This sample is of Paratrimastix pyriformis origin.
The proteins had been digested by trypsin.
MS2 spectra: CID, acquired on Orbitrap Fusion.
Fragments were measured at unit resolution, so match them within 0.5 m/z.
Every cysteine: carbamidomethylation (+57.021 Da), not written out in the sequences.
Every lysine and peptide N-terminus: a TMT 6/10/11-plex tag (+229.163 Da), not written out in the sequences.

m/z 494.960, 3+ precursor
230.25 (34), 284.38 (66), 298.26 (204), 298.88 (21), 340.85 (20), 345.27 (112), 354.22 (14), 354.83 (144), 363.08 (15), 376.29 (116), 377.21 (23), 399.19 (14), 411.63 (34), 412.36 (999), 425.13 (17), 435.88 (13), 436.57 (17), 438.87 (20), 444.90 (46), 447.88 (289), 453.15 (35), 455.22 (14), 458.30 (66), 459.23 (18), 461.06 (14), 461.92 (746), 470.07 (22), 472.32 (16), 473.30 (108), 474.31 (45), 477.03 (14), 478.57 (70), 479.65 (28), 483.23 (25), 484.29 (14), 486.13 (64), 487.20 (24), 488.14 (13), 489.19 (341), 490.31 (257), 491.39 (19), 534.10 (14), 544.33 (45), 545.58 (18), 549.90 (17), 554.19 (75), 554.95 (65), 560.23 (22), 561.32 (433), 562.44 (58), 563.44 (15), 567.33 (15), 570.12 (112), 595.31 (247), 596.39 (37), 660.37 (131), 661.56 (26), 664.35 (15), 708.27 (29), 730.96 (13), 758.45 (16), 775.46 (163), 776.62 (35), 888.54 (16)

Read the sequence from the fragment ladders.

With m/z 494.960 and charge 3+, the precursor has a neutral mass of 1481.858 Da.

Stepping through the y ions from the C-terminus, beginning from water plus a proton (19.018):
y1 376.29: +357.27 = K(+229.16)
y2 490.31: +114.02 = N
y3 561.32: +71.01 = A
y4 660.37: +99.05 = V
y5 775.46: +115.09 = D
y6 888.54: +113.08 = L/I
From the final y ion to the full peptide (MH+): 594.33 = an open gap

b ions, from the N-terminus, starting at a proton (1.007):
b1 345.27: +344.26 = D with the terminal +229.16
b2 458.30: +113.03 = L/I
b3 595.31: +137.01 = H

The matched peptide reads DLHIDVANK and has a calculated mass of 1481.861 Da. The ladders do not distinguish L from I.

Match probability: 99%
Labelled peaks: {"b3²⁺": 298.26, "b1": 345.27, "b4²⁺": 354.83, "y1": 376.29, "y1 isotope": 377.21, "b5²⁺": 412.36, "y6²⁺": 444.90, "b2": 458.30, "b2 isotope": 459.23, "b6²⁺": 461.92, "y2-NH3": 473.30, "y2-NH3 isotope": 474.31, "parent-H2O³⁺": 489.19, "y2": 490.31, "y2 isotope": 491.39, "y3-NH3": 544.33, "y3": 561.32, "y3 isotope": 562.44, "y8²⁺": 570.12, "b3": 595.31, "b3 isotope": 596.39, "y4": 660.37, "y4 isotope": 661.56, "y5": 775.46, "y5 isotope": 776.62, "y6": 888.54}